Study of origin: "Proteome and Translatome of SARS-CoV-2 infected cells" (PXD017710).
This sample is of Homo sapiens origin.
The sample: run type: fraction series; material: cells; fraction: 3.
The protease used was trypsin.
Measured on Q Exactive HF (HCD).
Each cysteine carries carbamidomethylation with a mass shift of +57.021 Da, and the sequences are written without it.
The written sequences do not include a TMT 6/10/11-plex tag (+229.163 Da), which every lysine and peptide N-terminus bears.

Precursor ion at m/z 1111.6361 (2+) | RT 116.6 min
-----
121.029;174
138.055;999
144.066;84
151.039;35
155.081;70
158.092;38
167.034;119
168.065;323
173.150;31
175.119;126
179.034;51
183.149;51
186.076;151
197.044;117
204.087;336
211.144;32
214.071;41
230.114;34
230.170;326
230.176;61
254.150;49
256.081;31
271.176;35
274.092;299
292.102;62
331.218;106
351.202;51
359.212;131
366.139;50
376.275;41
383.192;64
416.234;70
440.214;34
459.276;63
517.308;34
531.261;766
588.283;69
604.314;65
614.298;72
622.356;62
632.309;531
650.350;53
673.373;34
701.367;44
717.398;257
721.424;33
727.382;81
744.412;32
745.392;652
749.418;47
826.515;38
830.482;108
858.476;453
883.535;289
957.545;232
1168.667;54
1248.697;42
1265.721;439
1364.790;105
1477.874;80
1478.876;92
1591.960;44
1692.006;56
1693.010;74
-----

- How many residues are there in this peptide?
  Peptide length = 19 residues.

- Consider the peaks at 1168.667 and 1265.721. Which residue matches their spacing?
  The two peaks differ by 97.054; this matches proline (P), residue mass 97.053.

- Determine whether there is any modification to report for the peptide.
  No modification to report.

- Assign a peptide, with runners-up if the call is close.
  EGDTIIVPGVEGPIVTQIR
Match confidence: near certain, 99%

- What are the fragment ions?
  [(155.081, "int(PG)"), (158.092, "y1-NH3"), (175.119, "y1"), (183.149, "int(PI-CO)"), (211.144, "int(PI)"), (230.114, "int(TQ)"), (230.170, "whole tag"), (254.150, "int(VPG)"), (271.176, "y2-NH3"), (331.218, "a1"), (359.212, "b1"), (383.192, "int(PGVE)"), (416.234, "b2"), (440.214, "int(PGVEG)"), (517.308, "y4"), (531.261, "b3"), (604.314, "a4"), (614.298, "b4-H2O"), (632.309, "b4"), (717.398, "a5"), (727.382, "b5-H2O"), (745.392, "b5"), (826.515, "y7"), (830.482, "a6"), (858.476, "b6"), (883.535, "y8"), (957.545, "b7"), (1168.667, "y11"), (1248.697, "y12-NH3"), (1265.721, "y12"), (1364.790, "y13"), (1477.874, "y14"), (1478.876, "y14 iso1"), (1692.006, "y16"), (1693.010, "y16 iso1")]

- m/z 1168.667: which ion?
  m/z 1168.667 = y11; the last 11 residues (GVEGPIVTQIR), charge 1+.